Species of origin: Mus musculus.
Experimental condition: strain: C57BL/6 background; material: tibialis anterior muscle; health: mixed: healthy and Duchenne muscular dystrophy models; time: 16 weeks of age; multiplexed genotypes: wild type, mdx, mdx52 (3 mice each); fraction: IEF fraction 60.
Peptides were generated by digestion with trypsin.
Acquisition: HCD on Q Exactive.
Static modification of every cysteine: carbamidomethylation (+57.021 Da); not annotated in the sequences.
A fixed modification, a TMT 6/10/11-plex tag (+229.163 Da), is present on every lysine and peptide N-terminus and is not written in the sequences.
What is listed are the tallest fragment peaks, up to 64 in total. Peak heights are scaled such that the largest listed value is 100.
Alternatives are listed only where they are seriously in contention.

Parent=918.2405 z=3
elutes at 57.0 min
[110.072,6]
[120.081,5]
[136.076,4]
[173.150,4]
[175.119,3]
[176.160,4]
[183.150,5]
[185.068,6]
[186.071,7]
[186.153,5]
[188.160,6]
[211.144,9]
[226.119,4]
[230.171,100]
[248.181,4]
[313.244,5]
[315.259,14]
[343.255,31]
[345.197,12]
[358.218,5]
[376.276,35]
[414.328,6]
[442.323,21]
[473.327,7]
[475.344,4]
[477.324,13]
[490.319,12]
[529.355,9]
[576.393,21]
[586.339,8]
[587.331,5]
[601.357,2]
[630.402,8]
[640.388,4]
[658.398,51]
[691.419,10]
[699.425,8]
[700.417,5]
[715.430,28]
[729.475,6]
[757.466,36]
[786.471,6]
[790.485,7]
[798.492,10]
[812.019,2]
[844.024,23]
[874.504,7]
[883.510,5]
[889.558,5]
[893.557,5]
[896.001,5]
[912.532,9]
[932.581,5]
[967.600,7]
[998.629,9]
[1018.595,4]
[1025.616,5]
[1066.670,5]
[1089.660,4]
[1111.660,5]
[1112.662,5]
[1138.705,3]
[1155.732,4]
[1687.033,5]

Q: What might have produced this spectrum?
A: LVSEVPLVPTKLEVVDVTK - 0.99

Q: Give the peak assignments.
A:
- 183.15: int. PL-CO
- 211.14: int. PL
- 230.17: tag ion
- 315.26: a1
- 343.26: b1
- 376.28: y1
- 414.33: a2
- 442.32: b2
- 477.32: y2
- 529.36: b3
- 576.39: y3
- 630.40: a4
- 640.39: b4-H2O
- 658.40: b4
- 691.42: y4
- 729.48: a5
- 757.47: b5
- 790.49: y5
- 798.49: int. PTKLE
- 844.02: y11 2+
- 889.56: y6
- 893.56: y12 2+
- 932.58: b13 2+
- 967.60: b7
- 998.63: y14 2+
- 1018.60: y7
- 1066.67: b8
- 1138.71: b17 2+
- 1687.03: y11